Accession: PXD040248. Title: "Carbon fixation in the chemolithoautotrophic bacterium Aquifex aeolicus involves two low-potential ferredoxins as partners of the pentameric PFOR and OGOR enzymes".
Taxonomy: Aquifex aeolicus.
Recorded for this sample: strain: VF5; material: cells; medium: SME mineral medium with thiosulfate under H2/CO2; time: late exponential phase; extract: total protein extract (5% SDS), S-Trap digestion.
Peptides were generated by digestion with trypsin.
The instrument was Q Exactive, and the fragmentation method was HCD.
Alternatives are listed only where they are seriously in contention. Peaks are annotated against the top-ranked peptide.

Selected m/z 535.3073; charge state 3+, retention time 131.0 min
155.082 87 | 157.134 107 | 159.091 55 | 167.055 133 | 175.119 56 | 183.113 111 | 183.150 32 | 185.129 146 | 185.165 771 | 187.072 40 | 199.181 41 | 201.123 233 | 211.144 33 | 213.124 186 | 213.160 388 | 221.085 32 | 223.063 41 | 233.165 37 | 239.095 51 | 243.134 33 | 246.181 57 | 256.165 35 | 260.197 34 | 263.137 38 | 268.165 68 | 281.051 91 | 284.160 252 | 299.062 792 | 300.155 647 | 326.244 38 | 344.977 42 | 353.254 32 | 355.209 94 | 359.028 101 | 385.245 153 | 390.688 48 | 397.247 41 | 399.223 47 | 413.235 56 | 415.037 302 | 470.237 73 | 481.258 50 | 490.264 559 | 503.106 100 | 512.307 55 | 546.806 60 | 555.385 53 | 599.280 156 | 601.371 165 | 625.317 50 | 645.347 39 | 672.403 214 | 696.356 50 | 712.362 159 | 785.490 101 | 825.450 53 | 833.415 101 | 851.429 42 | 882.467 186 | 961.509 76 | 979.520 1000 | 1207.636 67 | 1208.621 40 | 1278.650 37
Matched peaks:
y3 +AHK: 355.209
y4 +D: 470.237
y5 +E: 599.280
y6 +I: 712.362
y7 +L: 825.450
y8 +G: 882.467
y9 +P: 979.520
y9²⁺: 490.264
y10²⁺ +I: 546.806
y11 +D: 1207.636
b2 +LV: 213.160
b3 +I: 326.244
b5 +AD: 512.307
y9-H2O: 961.509
y9-H2O²⁺: 481.258
a2: 185.165
internal PG: 155.082
internal IA-CO: 157.134
internal IP-CO: 183.150
internal IA: 185.129
internal AD: 187.072
internal IP: 211.144
internal IE: 243.134
internal IPG: 268.165
internal IAD: 300.155
internal VIAD: 399.223
internal PGLIED: 625.317
Shortlist: {"LVIADIPGLIEDAHK": "firm, 99%"}
Theoretical neutral mass: 1602.8981 Da
Mass error: +1.2 ppm
Bond coverage: 11 of 14
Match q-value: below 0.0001
Source protein: GTPase Obg (obg, O67849)
Position in protein: 210-224
Organism: Aquifex aeolicus
Measured neutral mass: 1602.900 Da